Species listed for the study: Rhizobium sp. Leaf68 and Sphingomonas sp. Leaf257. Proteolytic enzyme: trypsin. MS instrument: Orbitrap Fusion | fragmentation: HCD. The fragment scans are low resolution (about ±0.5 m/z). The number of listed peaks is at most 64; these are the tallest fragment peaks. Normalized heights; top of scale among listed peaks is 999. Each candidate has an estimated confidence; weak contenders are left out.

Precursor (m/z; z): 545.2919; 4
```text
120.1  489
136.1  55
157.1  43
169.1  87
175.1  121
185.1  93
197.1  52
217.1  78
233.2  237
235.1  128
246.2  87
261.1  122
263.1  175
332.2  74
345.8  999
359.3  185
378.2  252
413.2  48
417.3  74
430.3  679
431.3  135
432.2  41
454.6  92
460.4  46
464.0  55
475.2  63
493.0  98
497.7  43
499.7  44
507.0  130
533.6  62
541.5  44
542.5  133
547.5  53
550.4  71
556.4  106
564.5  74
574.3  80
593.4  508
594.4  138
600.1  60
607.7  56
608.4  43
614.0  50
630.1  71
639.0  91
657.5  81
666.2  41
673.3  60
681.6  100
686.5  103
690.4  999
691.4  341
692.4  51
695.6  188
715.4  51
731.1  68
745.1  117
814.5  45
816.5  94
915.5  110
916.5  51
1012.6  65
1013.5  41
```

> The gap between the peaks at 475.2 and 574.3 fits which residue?
The match is valine (V): gap 99.1, residue mass 99.1.

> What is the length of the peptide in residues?
19 residues long.

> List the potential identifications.
FDDPVTKKDTELVPYAIAR [0.99]

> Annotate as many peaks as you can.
{"175.1": "y1", "246.2": "y2", "359.3": "y3", "430.3": "y4", "593.4": "y5", "690.4": "y6", "345.8": "y6^2", "263.1": "b2", "378.2": "b3", "475.2": "b4", "574.3": "b5", "639.0": "b11^2", "695.6": "b12^2", "745.1": "b13^2", "157.1": "y1-18", "686.5": "b12-18^2", "235.1": "a2", "120.1": "imm(F)", "136.1": "imm(Y)", "431.3": "y4 isotope", "594.4": "y5 isotope", "691.4": "y6 isotope"}

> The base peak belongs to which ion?
The annotation at m/z 690.4 is y6, which stands for the last 6 residues (PYAIAR), charge 1+.

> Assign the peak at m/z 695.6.
The signal at m/z 695.6 is annotated b12^2: the first 12 residues (FDDPVTKKDTEL), charge 2+.

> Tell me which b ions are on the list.
b2, b3, b4, b5, b11, b12 and b13.